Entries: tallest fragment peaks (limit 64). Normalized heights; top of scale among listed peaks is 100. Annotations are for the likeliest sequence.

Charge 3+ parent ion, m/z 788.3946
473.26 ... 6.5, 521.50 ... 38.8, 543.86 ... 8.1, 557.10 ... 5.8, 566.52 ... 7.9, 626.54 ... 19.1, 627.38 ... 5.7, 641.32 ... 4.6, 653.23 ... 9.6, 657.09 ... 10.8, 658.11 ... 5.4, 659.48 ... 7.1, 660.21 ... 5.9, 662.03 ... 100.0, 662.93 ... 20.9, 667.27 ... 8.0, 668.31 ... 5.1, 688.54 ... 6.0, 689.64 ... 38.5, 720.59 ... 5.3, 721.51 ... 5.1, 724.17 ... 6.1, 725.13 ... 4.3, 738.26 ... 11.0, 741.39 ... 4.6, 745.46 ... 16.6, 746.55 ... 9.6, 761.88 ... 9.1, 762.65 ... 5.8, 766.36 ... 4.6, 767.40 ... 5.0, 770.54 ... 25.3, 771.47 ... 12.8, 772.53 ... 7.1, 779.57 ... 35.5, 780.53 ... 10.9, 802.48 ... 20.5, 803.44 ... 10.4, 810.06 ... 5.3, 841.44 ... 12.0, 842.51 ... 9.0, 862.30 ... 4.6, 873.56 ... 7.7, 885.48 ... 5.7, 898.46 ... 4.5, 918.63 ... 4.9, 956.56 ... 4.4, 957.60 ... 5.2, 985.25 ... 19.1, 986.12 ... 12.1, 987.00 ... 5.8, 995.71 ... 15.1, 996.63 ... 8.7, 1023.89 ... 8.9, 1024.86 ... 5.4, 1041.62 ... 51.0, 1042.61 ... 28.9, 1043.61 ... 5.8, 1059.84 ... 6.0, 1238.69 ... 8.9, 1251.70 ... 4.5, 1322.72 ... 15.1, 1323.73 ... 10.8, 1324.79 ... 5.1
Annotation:
m/z 473.26: y5
m/z 688.54: y7
m/z 745.46: y8
m/z 802.48: y9
m/z 873.56: y10
m/z 1041.62: y12
m/z 521.50: y12++
m/z 557.10: y13++
m/z 761.88: y17++
m/z 641.32: b8
m/z 770.54: b9
m/z 841.44: b10
m/z 898.46: b11
m/z 1251.70: b14
m/z 626.54: b14++
m/z 1322.72: b15
m/z 662.03: b15++
m/z 810.06: b19++
m/z 995.71: b23++
m/z 1023.89: b24++
m/z 746.55: y8 M+1
m/z 771.47: b9 M+1
m/z 803.44: y9 M+1
m/z 1042.61: y12 M+1
m/z 1323.73: b15 M+1
Sequence: APAASAATEAGPQQAPAAGGSQVGAAR
Posterior probability: 0.90
Alternatives: none in contention
Molecular formula: C97H159N33O36
Theoretical neutral mass: 2362.1625 Da
Mass error: -0.2 ppm
Explained intensity: 56%
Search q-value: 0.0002
Organism: Chlamydomonas reinhardtii
Neutral mass: 2362.162 Da

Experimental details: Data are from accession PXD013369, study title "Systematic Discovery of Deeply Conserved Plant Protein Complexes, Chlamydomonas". Sample origin: Chlamydomonas reinhardtii. Sample conditions: run type: fraction series; strain: UTEX 2337 (cell wall-less); material: whole cells; extract: nuclear extract (CelLytic PN kit); method: size exclusion fractionation (BioSep-SEC-s4000), Orbitrap Fusion; fraction: 27. Cleaved with trypsin. Fragment m/z values are accurate only to about 0.5.